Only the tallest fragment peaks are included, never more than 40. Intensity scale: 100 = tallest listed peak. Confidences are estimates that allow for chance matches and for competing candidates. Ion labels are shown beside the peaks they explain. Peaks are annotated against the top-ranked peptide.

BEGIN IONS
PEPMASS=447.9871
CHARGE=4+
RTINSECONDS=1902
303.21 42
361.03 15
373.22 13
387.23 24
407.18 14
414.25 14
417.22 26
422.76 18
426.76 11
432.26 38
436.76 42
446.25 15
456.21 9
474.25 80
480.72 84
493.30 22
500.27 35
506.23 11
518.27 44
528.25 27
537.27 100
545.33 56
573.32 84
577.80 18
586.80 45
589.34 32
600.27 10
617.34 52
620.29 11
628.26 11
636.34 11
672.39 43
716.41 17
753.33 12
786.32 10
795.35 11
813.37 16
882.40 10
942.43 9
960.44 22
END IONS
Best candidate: unknown
Precursor neutral mass: 1787.919 Da

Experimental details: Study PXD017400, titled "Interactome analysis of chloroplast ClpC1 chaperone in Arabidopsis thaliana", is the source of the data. The sample was sourced from Arabidopsis thaliana. Experimental condition: material: rosette leaf, StrepTactin affinity eluate. Digest: trypsin. Spectra from Q Exactive.